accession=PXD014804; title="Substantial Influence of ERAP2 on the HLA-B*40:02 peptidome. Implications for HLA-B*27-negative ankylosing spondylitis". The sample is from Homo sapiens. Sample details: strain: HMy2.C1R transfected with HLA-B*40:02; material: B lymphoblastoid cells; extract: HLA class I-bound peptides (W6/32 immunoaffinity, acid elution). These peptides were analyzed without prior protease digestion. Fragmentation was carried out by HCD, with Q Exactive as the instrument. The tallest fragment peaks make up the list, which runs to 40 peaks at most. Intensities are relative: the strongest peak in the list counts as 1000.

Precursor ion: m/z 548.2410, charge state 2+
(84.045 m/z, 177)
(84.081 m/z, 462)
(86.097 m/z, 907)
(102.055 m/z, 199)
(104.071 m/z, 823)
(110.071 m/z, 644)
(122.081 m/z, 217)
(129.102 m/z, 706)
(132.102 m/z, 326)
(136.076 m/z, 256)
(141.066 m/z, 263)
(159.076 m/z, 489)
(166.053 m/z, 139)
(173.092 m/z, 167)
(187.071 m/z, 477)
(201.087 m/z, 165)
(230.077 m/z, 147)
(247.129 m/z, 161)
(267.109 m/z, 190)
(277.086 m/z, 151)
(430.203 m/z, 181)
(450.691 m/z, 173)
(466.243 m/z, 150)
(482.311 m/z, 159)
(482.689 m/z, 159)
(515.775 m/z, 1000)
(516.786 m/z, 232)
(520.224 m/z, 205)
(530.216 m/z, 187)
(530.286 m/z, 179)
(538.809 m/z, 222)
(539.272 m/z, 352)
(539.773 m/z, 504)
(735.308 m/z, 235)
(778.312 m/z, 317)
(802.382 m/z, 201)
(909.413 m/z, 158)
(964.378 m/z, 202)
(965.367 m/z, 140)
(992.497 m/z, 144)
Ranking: {"GESRTGM(ox)NDL": "very high"}
Elemental formula: C41H70N14O19S
Calculated mass: 1094.4662 Da
Precursor mass error: +1.1 ppm
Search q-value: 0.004
Protein match: Poly(ADP-ribose) glycohydrolase (PARG, Q86W56)
Species: Homo sapiens
Observed mass: 1094.467 Da
Residues the ladder does not order: G1-E2, S3-R4, T5-M7
Fragment matches: 84.045 = immonium E-H2O; 86.097 = immonium L/I; 102.055 = immonium E; 132.102 = y1; 159.076 = a2; 187.071 = b2; 247.129 = y2; 430.203 = b4; 482.689 = b9²⁺; 735.308 = b7; 909.413 = y8; 964.378 = b9